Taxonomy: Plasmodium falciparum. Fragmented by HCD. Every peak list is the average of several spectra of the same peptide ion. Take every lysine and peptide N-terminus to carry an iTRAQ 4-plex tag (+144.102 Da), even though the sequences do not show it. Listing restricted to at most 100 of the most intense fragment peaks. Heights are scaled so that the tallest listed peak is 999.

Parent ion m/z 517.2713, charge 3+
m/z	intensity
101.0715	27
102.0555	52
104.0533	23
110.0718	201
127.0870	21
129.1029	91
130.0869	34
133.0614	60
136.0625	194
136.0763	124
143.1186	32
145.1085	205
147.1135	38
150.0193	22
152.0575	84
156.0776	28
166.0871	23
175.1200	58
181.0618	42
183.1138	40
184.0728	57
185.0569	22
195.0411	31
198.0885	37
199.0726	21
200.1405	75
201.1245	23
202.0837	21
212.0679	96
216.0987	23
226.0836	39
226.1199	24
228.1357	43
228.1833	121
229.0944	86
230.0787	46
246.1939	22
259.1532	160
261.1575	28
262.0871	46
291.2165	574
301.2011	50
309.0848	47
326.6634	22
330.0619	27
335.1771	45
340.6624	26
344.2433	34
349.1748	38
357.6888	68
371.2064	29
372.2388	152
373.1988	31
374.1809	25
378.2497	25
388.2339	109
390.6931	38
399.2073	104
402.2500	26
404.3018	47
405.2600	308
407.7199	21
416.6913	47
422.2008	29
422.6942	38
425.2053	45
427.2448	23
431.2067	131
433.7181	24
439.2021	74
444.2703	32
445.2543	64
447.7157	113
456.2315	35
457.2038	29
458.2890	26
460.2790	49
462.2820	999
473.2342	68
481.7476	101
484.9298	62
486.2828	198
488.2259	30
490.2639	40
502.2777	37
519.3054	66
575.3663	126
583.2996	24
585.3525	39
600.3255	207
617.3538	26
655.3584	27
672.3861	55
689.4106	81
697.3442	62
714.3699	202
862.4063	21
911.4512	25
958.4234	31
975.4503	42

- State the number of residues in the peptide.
  Length: 11 residues.

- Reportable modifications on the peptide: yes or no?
  Affirmative: oxidation on M6.

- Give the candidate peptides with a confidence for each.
  - NINNNM(+15.99)NIGNK | 99%

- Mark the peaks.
  291.22 [y1] | 405.26 [y2] | 462.28 [y3] | 575.37 [y4] | 689.41 [y5] | 259.15 [b1] | 372.24 [b2] | 486.28 [b3] | 600.33 [b4] | 714.37 [b5] | 975.45 [b7] | 388.23 [y2-NH3] | 444.27 [y3-H2O] | 445.25 [y3-NH3] | 672.39 [y5-NH3] | 583.30 [b4-NH3] | 697.34 [b5-NH3] | 911.45 [b7-CH4SO] | 958.42 [b7-NH3] | 344.24 [a2] | 458.29 [a3] | 200.14 [int IN-CO] | 228.14 [int IN] | 229.09 [int NN] | 262.09 [int NM(+15.99)] | 399.21 [int NIGN] | 104.05 [Imm-M] | 145.11 [whole tag]